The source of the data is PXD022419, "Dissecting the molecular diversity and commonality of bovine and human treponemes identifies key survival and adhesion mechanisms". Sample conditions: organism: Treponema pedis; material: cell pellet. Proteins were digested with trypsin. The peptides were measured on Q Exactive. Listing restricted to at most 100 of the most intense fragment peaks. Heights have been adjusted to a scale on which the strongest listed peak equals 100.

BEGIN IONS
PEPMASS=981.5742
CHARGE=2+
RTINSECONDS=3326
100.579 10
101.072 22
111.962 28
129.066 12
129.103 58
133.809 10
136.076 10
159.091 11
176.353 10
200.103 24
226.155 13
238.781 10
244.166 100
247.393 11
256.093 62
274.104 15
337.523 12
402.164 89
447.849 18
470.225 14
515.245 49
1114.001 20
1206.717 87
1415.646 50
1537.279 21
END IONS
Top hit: DSAQIIKPGIQGLNLGLPK - 90%
Modifications: none
Mass error: +1.5 ppm
Intensity explained: 68%
Cleavages seen: 5 of 18
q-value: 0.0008
Precursor neutral mass: 1961.134 Da
Stretches of unproven order: D1-A3, I6-K7, P8-L17, P18-K19
Fragment matches:
immonium Q	101.072
y1-H2O	129.103
int AQ	200.103
y2-H2O	226.155
y2	244.166
b3-H2O	256.093
b3	274.104
b4	402.164
b5	515.245
y12	1206.717